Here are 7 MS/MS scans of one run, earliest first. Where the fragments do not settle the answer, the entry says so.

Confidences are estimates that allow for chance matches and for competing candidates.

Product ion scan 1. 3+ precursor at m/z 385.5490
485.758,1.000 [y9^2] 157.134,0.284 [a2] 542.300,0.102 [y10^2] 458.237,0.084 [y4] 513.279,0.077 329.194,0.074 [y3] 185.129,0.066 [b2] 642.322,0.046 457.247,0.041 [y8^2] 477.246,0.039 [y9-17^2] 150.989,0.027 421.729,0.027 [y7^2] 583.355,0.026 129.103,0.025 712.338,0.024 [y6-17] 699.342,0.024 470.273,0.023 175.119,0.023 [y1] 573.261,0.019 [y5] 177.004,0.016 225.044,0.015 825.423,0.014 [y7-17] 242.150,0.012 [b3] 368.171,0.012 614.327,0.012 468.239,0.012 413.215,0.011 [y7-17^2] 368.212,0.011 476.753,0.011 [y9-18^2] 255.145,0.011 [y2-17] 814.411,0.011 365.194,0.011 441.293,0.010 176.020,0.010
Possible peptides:
  ALGALRDEGPR (near certain, 99%)
Precursor mass error: +4.2 ppm | Explained intensity: 83% | Bonds covered: 8 of 10

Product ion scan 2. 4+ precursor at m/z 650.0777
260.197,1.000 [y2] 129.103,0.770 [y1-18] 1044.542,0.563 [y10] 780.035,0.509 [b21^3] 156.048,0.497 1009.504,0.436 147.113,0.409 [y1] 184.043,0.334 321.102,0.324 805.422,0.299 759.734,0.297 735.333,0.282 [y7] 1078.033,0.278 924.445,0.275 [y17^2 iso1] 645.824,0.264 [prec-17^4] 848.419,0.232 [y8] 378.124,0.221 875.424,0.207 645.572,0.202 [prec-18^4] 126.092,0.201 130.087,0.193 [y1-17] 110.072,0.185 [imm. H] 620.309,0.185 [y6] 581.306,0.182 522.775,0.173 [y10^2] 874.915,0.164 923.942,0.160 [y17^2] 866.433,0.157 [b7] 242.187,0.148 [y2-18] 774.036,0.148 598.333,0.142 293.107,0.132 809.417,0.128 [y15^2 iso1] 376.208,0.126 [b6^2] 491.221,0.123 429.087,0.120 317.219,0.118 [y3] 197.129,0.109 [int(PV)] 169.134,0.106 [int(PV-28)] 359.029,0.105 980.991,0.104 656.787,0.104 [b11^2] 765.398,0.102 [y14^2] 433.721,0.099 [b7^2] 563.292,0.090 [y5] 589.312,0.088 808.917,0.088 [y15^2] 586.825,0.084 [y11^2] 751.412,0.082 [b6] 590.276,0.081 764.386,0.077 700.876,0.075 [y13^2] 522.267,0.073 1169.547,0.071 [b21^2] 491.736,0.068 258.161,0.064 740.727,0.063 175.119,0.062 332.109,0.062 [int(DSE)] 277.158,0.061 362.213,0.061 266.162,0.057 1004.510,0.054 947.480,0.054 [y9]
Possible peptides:
  (ac)-KHDSIKDDSEDLKPVIDGMDGIK (very likely, 95%)
Precursor mass error: +4.9 ppm | Explained intensity: 58% | Bonds covered: 16 of 22

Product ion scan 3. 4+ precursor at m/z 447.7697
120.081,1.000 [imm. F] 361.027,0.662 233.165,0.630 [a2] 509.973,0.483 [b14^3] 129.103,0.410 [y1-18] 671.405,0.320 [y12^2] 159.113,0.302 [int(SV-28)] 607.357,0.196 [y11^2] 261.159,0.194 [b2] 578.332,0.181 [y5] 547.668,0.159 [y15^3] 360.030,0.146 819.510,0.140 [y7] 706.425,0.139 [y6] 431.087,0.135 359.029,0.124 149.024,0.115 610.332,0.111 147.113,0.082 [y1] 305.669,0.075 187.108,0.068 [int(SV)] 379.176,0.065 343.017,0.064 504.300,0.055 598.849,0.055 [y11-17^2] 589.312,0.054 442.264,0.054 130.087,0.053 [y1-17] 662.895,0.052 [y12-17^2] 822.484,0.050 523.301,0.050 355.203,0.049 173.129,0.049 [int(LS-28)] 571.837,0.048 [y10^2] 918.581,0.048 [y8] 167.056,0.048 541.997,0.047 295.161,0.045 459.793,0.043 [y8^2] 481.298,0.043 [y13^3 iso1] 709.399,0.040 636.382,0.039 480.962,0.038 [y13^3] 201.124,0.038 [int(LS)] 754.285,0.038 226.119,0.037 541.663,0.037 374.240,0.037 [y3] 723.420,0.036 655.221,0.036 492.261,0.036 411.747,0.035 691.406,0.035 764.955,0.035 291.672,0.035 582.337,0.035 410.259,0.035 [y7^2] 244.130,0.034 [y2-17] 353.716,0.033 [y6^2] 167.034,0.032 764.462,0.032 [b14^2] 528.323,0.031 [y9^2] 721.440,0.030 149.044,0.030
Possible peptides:
  FLSVKASHVLKGFLNK (near certain, 99%)
Precursor mass error: +2.2 ppm | Explained intensity: 66% | Bonds covered: 14 of 15

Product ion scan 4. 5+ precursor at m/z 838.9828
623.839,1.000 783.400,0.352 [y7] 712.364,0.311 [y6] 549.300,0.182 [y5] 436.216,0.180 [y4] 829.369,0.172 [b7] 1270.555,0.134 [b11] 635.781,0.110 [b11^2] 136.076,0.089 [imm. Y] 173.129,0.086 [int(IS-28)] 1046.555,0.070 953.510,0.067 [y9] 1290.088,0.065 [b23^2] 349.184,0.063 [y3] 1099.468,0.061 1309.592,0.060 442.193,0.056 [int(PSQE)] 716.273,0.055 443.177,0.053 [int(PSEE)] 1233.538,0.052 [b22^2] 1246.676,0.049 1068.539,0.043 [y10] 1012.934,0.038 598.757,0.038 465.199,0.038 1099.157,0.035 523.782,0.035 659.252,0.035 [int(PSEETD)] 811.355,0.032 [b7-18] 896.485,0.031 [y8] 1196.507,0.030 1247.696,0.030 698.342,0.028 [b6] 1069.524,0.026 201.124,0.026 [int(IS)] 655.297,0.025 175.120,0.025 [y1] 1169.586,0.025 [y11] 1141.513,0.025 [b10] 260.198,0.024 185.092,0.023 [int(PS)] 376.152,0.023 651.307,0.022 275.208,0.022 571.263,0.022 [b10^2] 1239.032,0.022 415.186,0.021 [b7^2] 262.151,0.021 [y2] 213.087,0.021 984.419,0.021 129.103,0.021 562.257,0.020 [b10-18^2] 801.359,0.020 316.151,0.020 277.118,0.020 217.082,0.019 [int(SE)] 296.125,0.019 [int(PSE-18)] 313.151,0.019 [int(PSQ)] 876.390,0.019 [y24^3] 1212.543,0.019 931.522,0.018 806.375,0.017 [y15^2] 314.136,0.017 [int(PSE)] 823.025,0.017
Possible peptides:
  KHMDSVMPSQEPPVDDKNEDADLPSEETDGIAYISSSR isolated at M+1 (likely, 80%)
  KHMDSVMPSQEPPVDDKN(deam)EDADLPSEETDGIAYISSSR (long shot, 10%)
The extra dalton could be deamidation or an isotope peak.

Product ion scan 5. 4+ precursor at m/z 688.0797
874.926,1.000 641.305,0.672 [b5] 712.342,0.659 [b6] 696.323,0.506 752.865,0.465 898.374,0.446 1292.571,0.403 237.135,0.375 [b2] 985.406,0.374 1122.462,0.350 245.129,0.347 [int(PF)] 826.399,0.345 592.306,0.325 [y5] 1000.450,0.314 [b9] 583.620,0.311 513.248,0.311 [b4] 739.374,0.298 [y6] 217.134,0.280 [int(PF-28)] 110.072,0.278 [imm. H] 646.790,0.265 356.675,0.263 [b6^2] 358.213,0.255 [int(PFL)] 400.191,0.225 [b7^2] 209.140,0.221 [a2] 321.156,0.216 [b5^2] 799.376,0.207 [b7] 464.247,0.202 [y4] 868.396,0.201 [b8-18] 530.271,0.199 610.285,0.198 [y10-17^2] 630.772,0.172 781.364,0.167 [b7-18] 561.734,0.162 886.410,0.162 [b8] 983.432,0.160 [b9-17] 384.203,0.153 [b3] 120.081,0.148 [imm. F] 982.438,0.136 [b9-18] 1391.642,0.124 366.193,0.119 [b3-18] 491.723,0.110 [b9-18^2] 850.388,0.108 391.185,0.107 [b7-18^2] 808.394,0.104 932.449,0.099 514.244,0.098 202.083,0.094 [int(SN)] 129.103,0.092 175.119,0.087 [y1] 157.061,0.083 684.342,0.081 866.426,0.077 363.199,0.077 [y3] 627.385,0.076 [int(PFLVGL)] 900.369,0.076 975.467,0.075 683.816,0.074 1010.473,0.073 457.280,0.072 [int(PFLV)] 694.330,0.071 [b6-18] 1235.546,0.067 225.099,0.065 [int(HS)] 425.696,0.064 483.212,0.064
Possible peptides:
  HVFEQASSNPFLVGLHSC(cam)FQTTSR (very likely, 90%)
Precursor mass error: -6.6 ppm | Explained intensity: 55% | Bonds covered: 13 of 23

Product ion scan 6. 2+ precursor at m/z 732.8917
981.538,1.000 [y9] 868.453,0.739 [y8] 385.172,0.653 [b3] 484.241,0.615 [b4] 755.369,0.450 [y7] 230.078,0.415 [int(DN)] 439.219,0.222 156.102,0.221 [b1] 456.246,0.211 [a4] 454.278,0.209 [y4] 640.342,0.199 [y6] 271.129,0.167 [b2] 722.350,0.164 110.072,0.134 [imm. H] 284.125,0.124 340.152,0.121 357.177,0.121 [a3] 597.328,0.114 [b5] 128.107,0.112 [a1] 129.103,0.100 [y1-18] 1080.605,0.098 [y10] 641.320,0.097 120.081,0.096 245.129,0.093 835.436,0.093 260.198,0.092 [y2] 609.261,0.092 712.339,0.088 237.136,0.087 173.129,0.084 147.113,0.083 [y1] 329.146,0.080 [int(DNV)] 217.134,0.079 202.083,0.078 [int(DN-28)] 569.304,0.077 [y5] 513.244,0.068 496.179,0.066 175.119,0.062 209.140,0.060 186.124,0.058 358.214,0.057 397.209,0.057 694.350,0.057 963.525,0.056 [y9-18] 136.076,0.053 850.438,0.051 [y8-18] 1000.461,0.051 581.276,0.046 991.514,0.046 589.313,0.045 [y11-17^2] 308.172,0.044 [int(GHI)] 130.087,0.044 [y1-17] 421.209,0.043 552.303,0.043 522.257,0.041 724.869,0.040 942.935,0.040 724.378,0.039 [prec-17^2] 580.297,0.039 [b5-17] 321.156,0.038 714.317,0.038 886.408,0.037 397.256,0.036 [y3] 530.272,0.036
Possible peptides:
  (ac)-LDNVLLDADGHIK (near certain, 99%)
Precursor mass error: +4.7 ppm | Explained intensity: 72% | Bonds covered: 12 of 12

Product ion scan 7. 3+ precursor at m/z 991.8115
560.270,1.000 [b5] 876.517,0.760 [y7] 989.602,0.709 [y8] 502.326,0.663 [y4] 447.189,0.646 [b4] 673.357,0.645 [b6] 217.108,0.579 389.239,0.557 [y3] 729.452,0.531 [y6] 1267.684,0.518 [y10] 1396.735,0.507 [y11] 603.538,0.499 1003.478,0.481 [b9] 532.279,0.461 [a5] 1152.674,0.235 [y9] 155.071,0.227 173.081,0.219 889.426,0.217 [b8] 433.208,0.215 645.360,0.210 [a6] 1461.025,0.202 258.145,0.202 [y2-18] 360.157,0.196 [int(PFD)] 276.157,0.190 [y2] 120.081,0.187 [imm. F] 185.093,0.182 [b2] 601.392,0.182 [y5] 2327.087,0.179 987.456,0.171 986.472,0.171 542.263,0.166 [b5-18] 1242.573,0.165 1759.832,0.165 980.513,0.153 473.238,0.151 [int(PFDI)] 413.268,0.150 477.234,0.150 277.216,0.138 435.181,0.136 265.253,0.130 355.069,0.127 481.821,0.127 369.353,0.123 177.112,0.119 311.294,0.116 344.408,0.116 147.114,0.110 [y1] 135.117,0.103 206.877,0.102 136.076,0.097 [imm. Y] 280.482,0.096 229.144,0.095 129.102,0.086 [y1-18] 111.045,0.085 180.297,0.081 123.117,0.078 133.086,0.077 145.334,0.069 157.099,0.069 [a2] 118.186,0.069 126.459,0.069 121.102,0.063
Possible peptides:
  SPFDIITDNPDM(ox)NTEDYLFQVILEK (near certain, 99%)
Precursor mass error: +4.2 ppm | Explained intensity: 65% | Bonds covered: 17 of 24

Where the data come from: The biological source of the sample is Homo sapiens. Digestion: trypsin. MS2 fragmentation method: HCD.